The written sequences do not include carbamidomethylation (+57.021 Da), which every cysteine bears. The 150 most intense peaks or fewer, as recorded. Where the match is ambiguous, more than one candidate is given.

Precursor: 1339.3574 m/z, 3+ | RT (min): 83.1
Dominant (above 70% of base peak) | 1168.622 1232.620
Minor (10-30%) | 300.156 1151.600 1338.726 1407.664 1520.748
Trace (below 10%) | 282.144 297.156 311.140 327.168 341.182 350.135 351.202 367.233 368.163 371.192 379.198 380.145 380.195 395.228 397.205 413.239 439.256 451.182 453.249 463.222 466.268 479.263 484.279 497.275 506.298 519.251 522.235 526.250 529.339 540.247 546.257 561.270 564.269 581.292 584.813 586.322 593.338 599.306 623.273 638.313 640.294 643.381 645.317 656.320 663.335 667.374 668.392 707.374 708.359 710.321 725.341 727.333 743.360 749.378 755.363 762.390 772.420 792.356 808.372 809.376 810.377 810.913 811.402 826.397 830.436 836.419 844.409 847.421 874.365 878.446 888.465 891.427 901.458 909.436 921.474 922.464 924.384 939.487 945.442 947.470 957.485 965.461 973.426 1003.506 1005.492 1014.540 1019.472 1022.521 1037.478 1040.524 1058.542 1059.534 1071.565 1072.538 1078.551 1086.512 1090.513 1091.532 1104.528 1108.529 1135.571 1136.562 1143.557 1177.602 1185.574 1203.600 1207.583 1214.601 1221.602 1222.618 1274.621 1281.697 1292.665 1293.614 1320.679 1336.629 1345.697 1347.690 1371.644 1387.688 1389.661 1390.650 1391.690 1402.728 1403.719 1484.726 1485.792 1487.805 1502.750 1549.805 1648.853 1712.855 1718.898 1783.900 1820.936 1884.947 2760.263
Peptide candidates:
#1 EVALADGSTLTYDALVVGLGSVTAYFGIPGLEENSM(+15.99)VLK - confident, 99%
Molecular formula: C180H287N41O60S
Explained intensity: 71%
Bond coverage: 28 of 38
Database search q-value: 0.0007
Observed mass: 4015.050 Da
Interpreted peaks:
1232.620 y11
1168.622 y11-CH4SO
1407.664 b14
300.156 b3
1338.726 y13-CH4SO
1520.748 b15
1403.719 y13 isotope
282.144 b3-H2O
395.228 b4-H2O
1214.601 y11-H2O
526.250 internal PGLEE
1549.805 y14
1040.524 b11-H2O
965.461 y8
397.205 internal PGLE
901.458 y8-CH4SO
1485.792 y14-CH4SO
413.239 b4
1402.728 y13
836.419 y7
466.268 b5-H2O
957.485 b10
484.279 b5
640.294 internal PGLEEN
743.360 b8
643.381 y6-CH4SO
826.397 b9-H2O
1648.853 y15-CH4SO
638.313 b7-H2O
371.192 internal ALAD
1389.661 b14-H2O
725.341 b8-H2O
772.420 y7-CH4SO
707.374 y6
581.292 b6-H2O
1345.697 y12
1712.855 y15
368.163 internal YFG
599.306 b6
1058.542 b11
529.339 y5-CH4SO
939.487 b10-H2O
593.338 y5
1336.629 b13
380.145 internal TYD
311.140 internal YF
656.320 b7
350.135 internal YDA
844.409 b9
1820.936 y17-CH4SO
1071.565 y10-CH4SO
1078.551 y9
1203.600 b12-H2O
506.298 y4
1135.571 y10
1884.947 y17
1718.898 b17
463.222 internal YDAL
1221.602 b12
451.182 internal TYDA
1502.750 b15-H2O
1783.900 y16

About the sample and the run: Recorded for this sample: organism: Bacillus sp. Peptides were produced with trypsin as the protease.